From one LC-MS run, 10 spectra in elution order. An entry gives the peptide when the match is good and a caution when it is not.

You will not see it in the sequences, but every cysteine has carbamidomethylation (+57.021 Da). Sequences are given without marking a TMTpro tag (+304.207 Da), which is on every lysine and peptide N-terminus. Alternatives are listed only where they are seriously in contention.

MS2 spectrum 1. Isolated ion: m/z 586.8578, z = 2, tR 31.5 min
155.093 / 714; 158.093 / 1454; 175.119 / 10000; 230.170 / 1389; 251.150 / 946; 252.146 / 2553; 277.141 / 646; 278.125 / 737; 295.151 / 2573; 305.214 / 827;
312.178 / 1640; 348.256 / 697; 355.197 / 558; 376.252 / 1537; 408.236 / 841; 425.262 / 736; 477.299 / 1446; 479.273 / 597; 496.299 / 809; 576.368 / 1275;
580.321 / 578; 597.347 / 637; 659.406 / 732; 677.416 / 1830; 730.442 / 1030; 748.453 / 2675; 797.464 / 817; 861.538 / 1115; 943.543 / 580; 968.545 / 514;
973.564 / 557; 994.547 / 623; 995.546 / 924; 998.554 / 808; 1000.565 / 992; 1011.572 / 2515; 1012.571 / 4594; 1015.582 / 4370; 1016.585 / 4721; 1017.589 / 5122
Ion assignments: 175.119 y(1) | 312.178 y(2) | 425.262 y(3) | 496.299 y(4) | 597.347 y(5) | 797.464 y(7) | 376.252 b(1) | 477.299 b(2) | 576.368 b(3) | 677.416 b(4) | 748.453 b(5) | 861.538 b(6) | 158.093 y(1)-NH3 | 295.151 y(2)-NH3 | 408.236 y(3)-NH3 | 479.273 y(4)-NH3 | 580.321 y(5)-NH3 | 659.406 b(4)-H2O | 730.442 b(5)-H2O | 348.256 a(1) | 251.150 internal LH | 305.214 whole tag
Shortlist:
* ATVTALHR	high, 99%
PTMs: only the fixed ones
Error: +1.1 ppm
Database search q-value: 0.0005
Organism: Rattus norvegicus
Termini: one end was not made by the enzyme
Order not fixed by the main ion series: none

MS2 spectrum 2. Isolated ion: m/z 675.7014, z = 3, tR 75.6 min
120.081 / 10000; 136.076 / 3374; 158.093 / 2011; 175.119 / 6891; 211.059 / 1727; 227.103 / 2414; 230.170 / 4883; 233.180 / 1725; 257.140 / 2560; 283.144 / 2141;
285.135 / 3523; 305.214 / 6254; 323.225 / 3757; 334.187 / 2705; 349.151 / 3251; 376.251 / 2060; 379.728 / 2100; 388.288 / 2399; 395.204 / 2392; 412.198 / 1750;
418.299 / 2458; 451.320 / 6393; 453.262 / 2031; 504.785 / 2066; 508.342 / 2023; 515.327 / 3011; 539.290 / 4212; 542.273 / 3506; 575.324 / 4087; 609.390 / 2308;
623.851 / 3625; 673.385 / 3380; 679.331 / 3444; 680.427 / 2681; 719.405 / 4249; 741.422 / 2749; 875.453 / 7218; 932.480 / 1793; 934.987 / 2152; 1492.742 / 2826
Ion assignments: 175.119 y(1) | 395.204 y(3) | 542.273 y(4) | 679.331 y(5) | 875.453 y(7) | 1492.742 y(12) | 376.251 b(1) | 379.728 b(4)++ | 453.262 b(5)++ | 575.324 b(7)++ | 623.851 b(8)++ | 673.385 b(9)++ | 158.093 y(1)-NH3 | 515.327 b(2)-NH3 | 741.422 b(4)-NH3 | 227.103 internal PE | 257.140 internal HF-CO | 285.135 internal HF | 334.187 internal PVH | 120.081 F immonium | 136.076 Y immonium | 305.214 whole tag
Shortlist:
* ARPEFMLPVHFYGR with an M+1 precursor	high, 99%
PTMs: only the fixed ones
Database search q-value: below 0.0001
Organism: Rattus norvegicus
Order not fixed by the main ion series: P3-E4, M6-L7, Y12-G13

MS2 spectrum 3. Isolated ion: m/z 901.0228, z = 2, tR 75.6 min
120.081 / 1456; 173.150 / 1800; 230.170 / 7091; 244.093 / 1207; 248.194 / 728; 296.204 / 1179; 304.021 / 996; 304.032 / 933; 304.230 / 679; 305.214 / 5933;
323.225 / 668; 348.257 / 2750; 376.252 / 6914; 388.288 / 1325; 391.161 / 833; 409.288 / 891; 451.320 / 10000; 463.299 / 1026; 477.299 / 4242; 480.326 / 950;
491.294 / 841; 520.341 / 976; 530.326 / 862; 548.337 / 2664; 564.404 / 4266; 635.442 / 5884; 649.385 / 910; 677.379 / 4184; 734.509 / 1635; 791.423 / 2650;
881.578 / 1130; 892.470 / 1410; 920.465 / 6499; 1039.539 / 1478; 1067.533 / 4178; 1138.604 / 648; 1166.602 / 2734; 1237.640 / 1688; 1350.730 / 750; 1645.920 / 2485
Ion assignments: 451.320 y(1) | 564.404 y(2) | 635.442 y(3) | 734.509 y(4) | 881.578 y(5) | 376.252 b(1) | 477.299 b(2) | 548.337 b(3) | 677.379 b(4) | 791.423 b(5) | 920.465 b(6) | 1067.533 b(7) | 1166.602 b(8) | 1237.640 b(9) | 1350.730 b(10) | 530.326 b(3)-H2O | 348.257 a(1) | 520.341 a(3) | 649.385 a(4) | 892.470 a(6) | 1039.539 a(7) | 1138.604 a(8) | 244.093 internal EN | 391.161 internal NEF | 120.081 F immonium | 305.214 whole tag
Shortlist:
* ATAENEFVALK	high, 99%
PTMs: only the fixed ones
Error: +1.8 ppm
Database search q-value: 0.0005
Order not fixed by the main ion series: none

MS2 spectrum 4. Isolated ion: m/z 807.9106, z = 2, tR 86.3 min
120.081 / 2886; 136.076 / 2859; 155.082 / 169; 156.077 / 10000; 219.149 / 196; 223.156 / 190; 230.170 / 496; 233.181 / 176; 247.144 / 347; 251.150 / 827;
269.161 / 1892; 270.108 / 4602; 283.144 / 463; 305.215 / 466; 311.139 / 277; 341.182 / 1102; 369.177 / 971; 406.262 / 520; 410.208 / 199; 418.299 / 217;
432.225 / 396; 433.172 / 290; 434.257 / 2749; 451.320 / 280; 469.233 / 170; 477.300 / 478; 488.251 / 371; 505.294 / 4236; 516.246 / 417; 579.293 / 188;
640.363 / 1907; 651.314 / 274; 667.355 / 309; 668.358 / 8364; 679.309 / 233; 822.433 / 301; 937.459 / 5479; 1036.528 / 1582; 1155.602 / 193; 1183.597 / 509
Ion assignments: 156.077 y(1) | 269.161 y(2) | 432.225 y(3) | 579.293 y(4) | 434.257 b(1) | 505.294 b(2) | 668.358 b(3) | 822.433 b(5) | 937.459 b(6) | 1036.528 b(7) | 1183.597 b(8) | 251.150 y(2)-H2O | 406.262 a(1) | 477.300 a(2) | 640.363 a(3) | 1155.602 a(8) | 155.082 internal PG | 219.149 internal VF-CO | 247.144 internal VF | 270.108 internal PGD | 283.144 internal FY-CO | 311.139 internal FY | 369.177 internal PGDV | 410.208 internal VFY | 433.172 internal YPGD | 516.246 internal PGDVF | 679.309 internal PGDVFY | 120.081 F immonium | 136.076 Y immonium | 305.215 whole tag
Shortlist:
* EAYPGDVFYLH	high, 99%
PTMs: only the fixed ones
Error: +1.0 ppm
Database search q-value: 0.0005
Termini: one end was not made by the enzyme
Order not fixed by the main ion series: P4-G5

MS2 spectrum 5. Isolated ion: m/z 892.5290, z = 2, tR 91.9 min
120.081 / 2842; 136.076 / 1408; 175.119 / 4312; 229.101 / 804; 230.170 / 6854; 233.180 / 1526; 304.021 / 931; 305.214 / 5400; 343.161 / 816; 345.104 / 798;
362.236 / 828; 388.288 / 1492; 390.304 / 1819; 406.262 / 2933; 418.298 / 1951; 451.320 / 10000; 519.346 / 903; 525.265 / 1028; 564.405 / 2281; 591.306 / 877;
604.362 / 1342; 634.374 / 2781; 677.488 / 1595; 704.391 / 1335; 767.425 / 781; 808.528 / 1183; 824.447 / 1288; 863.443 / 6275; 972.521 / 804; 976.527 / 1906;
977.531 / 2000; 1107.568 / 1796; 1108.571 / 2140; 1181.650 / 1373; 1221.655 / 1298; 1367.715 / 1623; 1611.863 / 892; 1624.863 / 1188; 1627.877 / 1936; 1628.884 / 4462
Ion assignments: 451.320 y(1) | 564.405 y(2) | 677.488 y(3) | 808.528 y(4) | 406.262 b(1) | 519.346 b(2) | 634.374 b(3) | 863.443 b(5) | 976.527 b(6) | 1107.568 b(7) | 343.161 internal LN(+0.98)N | 345.104 internal N(+0.98)ND | 305.214 whole tag | 977.531 b(6) iso1 | 1108.571 b(7) iso1
Shortlist:
* TLN(+0.98)NDIMLIK	high, 98%
PTMs: deamidation on N3
Error: +1.3 ppm
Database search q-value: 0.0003
Order not fixed by the main ion series: N4-D5

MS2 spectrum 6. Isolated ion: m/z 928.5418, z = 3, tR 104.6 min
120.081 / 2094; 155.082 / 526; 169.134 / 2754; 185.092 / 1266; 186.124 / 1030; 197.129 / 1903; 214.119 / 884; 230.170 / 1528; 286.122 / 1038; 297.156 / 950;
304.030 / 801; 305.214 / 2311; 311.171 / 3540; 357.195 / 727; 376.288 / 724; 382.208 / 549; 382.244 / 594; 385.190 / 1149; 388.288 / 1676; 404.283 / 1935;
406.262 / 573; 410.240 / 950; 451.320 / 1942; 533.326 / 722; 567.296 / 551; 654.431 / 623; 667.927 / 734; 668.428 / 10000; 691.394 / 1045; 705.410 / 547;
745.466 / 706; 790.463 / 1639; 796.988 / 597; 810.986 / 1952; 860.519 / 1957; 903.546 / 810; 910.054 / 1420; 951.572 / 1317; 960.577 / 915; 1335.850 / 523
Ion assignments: 404.283 b(1) | 533.326 b(2) | 691.394 b(4) | 790.463 b(5) | 903.546 b(6) | 1335.850 b(7) | 668.428 b(7)++ | 745.466 b(9)++ | 810.986 b(10)++ | 860.519 b(11)++ | 910.054 b(12)++ | 960.577 b(13)++ | 951.572 b(13)-H2O++ | 376.288 a(1) | 155.082 internal PG | 185.092 internal AP(+15.99) | 186.124 internal VN-CO | 214.119 internal VN | 286.122 internal PGM | 385.190 internal PGMV | 120.081 F immonium | 305.214 whole tag
Shortlist:
* VETGVLKPGMVVTFAP(+15.99)VNVTT	medium, 65%

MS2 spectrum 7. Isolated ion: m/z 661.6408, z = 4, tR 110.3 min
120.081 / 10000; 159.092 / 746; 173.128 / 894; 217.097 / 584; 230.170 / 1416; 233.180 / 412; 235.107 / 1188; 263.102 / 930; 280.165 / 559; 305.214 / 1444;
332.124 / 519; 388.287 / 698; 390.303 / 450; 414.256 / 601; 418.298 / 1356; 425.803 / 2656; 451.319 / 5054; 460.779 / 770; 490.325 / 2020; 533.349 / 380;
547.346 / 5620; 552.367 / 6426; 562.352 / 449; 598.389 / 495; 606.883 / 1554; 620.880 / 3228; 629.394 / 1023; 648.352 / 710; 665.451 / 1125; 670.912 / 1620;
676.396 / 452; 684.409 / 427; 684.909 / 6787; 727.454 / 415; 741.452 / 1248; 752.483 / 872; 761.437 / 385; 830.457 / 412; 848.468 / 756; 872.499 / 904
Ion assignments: 451.319 y(1) | 552.367 y(2) | 665.451 y(3) | 752.483 y(4) | 418.298 b(1) | 425.803 b(2)++ | 490.325 b(3)++ | 547.346 b(4)++ | 620.880 b(5)++ | 684.909 b(6)++ | 741.452 b(7)++ | 872.499 b(9)++ | 676.396 b(6)-NH3++ | 390.303 a(1) | 217.097 internal FS-H2O | 235.107 internal FS | 263.102 internal FD | 562.352 internal KE | 120.081 F immonium | 305.214 whole tag
Shortlist:
* IKENFQIFDFSLTK with an M+1 precursor	high, 99%
PTMs: only the fixed ones
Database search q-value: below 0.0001
Organism: Rattus norvegicus
Order not fixed by the main ion series: F8-D9

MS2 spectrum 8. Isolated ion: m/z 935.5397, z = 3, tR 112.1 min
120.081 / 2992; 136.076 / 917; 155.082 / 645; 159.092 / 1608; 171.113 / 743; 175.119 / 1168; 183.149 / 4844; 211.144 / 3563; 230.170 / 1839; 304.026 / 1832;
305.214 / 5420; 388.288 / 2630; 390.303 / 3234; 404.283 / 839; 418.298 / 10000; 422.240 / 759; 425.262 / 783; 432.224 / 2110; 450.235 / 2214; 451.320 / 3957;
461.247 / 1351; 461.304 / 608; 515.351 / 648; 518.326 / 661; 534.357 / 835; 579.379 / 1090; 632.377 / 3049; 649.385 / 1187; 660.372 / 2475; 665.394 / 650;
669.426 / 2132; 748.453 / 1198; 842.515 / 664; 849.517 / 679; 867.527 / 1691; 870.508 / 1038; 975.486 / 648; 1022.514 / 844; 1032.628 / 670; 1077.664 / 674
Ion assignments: 451.320 y(1) | 418.298 b(1) | 515.351 b(2) | 669.426 b(4) | 867.527 b(6) | 1077.664 b(8) | 849.517 b(6)-H2O | 390.303 a(1) | 432.224 internal IFGN | 450.235 internal PPGPT | 120.081 F immonium | 305.214 whole tag
Shortlist:
* LPPGPTPLPIFGNFLQIDMK with an M+1 precursor	medium, 65%
* LPPGPTPLPIFGN(+0.98)FLQIDMK	very low, 10%
The 1 Da shift has two readings: isotope or deamidation.

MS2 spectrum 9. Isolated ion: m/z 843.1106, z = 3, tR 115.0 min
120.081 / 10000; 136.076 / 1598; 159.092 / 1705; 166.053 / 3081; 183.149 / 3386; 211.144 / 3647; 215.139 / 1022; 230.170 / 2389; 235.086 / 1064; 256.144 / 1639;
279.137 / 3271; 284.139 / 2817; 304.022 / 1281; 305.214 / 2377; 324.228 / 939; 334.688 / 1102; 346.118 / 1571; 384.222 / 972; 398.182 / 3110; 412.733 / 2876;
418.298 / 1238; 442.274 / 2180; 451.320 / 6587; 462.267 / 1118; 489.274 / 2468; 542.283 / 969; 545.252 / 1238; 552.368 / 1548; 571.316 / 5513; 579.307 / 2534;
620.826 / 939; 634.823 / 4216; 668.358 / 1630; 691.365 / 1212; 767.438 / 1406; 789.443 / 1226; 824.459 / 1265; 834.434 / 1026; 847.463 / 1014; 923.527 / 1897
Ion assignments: 166.053 y(1) | 279.137 y(2) | 489.274 y(4) | 442.274 b(1) | 571.316 b(2) | 334.688 b(3)++ | 767.438 b(4) | 384.222 b(4)++ | 824.459 b(5) | 412.733 b(5)++ | 923.527 b(6) | 462.267 b(6)++ | 542.283 b(7)++ | 634.823 b(9)++ | 691.365 b(10)++ | 215.139 y(2)-CH4SO | 183.149 internal IP-CO | 211.144 internal IP | 256.144 internal PW-CO | 284.139 internal PW | 324.228 internal IIP | 346.118 internal CGQ | 398.182 internal PWN | 545.252 internal PWNF | 120.081 F immonium | 159.092 W immonium | 305.214 whole tag
Shortlist:
* HEPVGVCGQIIPWNFPLLM(+15.99)	high, 99%
PTMs: oxidation on M19
Error: +0.5 ppm
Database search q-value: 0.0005
Organism: Rattus norvegicus
Termini: one end was not made by the enzyme
Order not fixed by the main ion series: G8-Q9, I11-F15, P16-L17

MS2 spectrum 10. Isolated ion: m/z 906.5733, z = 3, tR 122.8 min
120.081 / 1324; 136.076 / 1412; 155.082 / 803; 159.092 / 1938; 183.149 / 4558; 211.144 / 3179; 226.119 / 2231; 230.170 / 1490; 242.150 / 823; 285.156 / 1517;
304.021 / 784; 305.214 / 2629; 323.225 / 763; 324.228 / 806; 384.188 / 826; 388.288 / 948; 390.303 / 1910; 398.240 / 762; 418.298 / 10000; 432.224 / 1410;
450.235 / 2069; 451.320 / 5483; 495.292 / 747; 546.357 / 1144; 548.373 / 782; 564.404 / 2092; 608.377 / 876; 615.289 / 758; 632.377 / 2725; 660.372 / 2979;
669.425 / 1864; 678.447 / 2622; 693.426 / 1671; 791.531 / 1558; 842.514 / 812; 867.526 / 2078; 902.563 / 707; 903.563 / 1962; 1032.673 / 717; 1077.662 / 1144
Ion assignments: 451.320 y(1) | 564.404 y(2) | 678.447 y(3) | 791.531 y(4) | 1032.673 y(6) | 418.298 b(1) | 669.425 b(4) | 867.526 b(6) | 1077.662 b(8) | 902.563 y(5)-NH3 | 390.303 a(1) | 155.082 internal PG | 183.149 internal PL-CO | 211.144 internal PL | 242.150 internal LQ | 285.156 internal IGN | 324.228 internal LPI | 398.240 internal IIGN | 450.235 internal PPGPT | 495.292 internal PIIGN | 608.377 internal PIIGNL | 305.214 whole tag | 903.563 y(5)-NH3 iso1
Shortlist:
* LPPGPTPLPIIGNLLQLNLK with an M+1 precursor	fairly high, 90%
PTMs: only the fixed ones
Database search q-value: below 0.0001
Order not fixed by the main ion series: P2-G4, P5-T6, P7-L8, P9-L14, L15-Q16

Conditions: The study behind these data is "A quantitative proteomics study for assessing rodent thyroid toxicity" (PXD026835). Taxonomy: Rattus norvegicus. Peptides were generated by digestion with trypsin. Run on Q Exactive HF, fragmented with HCD.